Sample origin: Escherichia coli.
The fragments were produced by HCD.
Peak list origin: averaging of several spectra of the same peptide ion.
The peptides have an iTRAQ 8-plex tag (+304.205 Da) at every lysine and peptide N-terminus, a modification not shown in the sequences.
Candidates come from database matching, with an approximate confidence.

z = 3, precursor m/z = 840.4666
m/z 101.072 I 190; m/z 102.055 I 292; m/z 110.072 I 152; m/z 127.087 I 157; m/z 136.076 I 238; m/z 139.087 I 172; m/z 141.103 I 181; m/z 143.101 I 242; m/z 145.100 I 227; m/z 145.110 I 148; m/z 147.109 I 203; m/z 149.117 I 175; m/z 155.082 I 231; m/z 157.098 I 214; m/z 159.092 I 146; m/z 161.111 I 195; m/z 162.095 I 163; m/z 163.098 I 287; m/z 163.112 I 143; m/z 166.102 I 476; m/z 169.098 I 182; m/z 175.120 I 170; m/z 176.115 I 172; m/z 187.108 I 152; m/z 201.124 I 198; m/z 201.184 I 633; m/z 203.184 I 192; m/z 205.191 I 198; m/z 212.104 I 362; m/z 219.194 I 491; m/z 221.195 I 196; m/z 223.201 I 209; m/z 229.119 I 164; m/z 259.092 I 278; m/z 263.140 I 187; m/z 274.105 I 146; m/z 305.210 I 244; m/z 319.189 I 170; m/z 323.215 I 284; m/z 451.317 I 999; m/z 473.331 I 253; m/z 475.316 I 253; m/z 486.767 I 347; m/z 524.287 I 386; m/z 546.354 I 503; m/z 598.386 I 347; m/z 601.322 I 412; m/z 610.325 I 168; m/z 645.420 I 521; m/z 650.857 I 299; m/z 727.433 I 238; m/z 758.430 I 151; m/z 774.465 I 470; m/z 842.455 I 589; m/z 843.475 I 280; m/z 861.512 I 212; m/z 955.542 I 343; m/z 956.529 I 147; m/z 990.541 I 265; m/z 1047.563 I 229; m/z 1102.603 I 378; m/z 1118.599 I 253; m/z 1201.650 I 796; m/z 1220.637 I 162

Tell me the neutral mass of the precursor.
2518.378 Da, where the mass equals 3 times (m/z − 1.00728).

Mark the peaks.
y1 451.317, y2 598.386, y3 727.433, y4 842.455, y5 955.542, y6 1102.603, b2 475.316, b3 546.354, b4 645.420, b5 774.465, b6 861.512, b7 990.541, b8 1047.563, b9 1118.599, b6-H2O 843.475, TV internal 201.124, VE internal 229.119, SEG internal 274.105, imm(E) 102.055, whole tag 305.210

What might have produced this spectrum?
GLAVESEGATVVFLDEFK
Certainty: very strong
Other contenders: none found

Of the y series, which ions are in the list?
y1, y2, y3, y4, y5 and y6.

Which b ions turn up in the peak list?
b2, b3, b4, b5, b6, b7, b8 and b9.

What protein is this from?
Arginine--tRNA ligase (argS, P11875), residues 276 to 293.